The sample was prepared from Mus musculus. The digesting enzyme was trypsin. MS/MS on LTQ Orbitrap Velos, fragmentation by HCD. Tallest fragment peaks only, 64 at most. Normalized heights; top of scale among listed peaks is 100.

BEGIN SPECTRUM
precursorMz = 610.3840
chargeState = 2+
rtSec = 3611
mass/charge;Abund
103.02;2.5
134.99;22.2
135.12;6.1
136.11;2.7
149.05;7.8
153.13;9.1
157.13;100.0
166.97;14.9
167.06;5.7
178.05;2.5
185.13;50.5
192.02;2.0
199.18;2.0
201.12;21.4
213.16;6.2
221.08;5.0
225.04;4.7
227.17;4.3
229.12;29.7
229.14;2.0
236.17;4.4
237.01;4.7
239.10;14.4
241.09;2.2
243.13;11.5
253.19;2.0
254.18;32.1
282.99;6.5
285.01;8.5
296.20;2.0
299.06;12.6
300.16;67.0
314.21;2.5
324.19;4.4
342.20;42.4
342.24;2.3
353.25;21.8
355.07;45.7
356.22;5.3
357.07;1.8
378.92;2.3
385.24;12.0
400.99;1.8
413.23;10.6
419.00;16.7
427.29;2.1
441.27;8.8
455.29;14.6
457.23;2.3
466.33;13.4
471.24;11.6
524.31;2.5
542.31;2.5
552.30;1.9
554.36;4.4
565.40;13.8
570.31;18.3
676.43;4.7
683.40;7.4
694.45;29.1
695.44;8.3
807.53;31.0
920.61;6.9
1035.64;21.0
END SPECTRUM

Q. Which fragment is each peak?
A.
- y1, 153.13
- y2, 254.18
- y3, 353.25
- y4, 466.33
- y5, 565.40
- y6, 694.45
- y7, 807.53
- y8, 920.61
- y9, 1035.64
- b2, 185.13
- b3, 300.16
- b4, 413.23
- y1-18, 135.12
- y1-17, 136.11
- y2-18, 236.17
- y6-18, 676.43
- a2, 157.13
- a4, 385.24
- internal-LI-28, 199.18
- internal-VT, 201.12
- internal-VL, 213.16
- internal-LI, 227.17
- internal-LD, 229.12
- internal-IE, 243.13
- internal-LVT-18, 296.20
- internal-LVT, 314.21
- internal-LDL, 342.20
- internal-LIE, 356.22
- internal-EVLV, 441.27
- internal-LDLI, 455.29
- internal-DLIE, 471.24

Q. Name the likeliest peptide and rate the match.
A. ALDLIEVLVTK[Label:13C(6)] - very high

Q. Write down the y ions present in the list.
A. y1, y2, y3, y4, y5, y6, y7, y8 and y9.